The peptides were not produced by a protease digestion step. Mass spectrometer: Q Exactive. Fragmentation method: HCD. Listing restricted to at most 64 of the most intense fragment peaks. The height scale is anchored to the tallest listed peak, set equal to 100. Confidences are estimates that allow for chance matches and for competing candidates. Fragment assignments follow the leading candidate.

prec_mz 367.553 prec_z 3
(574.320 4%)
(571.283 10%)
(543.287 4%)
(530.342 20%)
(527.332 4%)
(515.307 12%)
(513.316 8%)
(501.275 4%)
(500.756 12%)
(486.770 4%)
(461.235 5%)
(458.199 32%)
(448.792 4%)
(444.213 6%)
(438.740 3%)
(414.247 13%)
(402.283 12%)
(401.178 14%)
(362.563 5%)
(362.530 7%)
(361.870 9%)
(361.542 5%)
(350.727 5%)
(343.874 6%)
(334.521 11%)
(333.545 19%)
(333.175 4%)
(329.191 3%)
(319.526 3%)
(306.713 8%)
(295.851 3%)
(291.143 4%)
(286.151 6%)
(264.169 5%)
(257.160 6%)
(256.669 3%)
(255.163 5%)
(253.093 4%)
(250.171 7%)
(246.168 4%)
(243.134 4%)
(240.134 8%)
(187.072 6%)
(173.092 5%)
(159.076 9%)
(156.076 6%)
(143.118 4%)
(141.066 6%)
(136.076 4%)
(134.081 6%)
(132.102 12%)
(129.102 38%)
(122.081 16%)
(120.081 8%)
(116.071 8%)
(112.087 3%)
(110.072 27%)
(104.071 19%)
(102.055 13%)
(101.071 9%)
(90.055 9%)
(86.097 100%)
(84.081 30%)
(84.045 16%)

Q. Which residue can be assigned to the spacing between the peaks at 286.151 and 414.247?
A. That is a gap of 128.096, so it matches lysine (K) (residue mass 128.095).

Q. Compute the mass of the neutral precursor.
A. Taking the proton mass 1.00728 off the m/z and then multiplying by 3 gives 1099.637 Da.

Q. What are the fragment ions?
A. 90.055 y1 +A, 333.175 y3 +KD, 461.235 y4 +Q, 574.320 y5 +L, 286.151 b2 +RE, 414.247 b3 +K, 527.332 b4 +L, 264.169 b4++, 448.792 b7++ +LQK, 187.072 y2-H2O, 444.213 y4-NH3, 255.163 b4-H2O++, 84.045 Imm-E-H2O, 84.081 Imm-K-NH3, 86.097 Imm-L/I, 101.071 Imm-Q, 102.055 Imm-E, 112.087 Imm-R-NH3

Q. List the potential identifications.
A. REKLLQKDA
Assignment confidence: confident
Likely co-fragmented peptide: REDGIQKRV [z=3] - 401.178 b3, 402.283 y3, 458.199 b4, 530.342 y4, 571.283 b5